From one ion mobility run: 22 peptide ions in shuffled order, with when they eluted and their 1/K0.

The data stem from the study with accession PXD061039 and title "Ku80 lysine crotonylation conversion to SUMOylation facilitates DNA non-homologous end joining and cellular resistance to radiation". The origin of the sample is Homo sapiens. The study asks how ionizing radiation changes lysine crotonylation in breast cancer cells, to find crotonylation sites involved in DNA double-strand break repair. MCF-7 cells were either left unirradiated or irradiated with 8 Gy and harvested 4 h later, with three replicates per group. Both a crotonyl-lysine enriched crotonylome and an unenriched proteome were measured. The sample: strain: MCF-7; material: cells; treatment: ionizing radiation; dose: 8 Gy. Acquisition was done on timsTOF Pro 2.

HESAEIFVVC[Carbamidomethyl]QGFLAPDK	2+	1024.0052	56.3	1.191
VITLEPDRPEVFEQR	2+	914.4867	38.2	1.152
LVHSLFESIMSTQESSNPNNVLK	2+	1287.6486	61.3	1.344
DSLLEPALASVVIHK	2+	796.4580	63.0	1.135
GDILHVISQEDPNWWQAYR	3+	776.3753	72.0	0.910
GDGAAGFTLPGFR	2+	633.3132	53.0	0.931
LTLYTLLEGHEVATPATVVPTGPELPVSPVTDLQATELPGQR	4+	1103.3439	82.8	1.312
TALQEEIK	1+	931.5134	11.3	1.182
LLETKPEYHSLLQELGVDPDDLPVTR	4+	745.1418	73.0	0.907
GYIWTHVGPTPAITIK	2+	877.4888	50.2	1.140
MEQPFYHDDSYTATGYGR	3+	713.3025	29.2	0.881
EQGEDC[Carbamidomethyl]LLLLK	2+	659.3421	45.1	0.997
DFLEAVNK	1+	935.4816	29.2	1.193
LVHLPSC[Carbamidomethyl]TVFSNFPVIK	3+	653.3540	65.7	0.898
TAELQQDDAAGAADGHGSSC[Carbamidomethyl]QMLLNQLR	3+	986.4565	41.3	1.046
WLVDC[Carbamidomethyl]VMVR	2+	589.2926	53.0	0.904
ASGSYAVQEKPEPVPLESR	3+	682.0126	23.0	0.886
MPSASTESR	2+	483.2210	1.7	0.811
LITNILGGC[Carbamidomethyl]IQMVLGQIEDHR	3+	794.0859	84.9	1.032
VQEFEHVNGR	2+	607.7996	6.5	0.920
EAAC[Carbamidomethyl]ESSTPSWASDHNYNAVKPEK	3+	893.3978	17.8	1.012
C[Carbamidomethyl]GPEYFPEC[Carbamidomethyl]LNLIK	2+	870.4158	63.8	1.105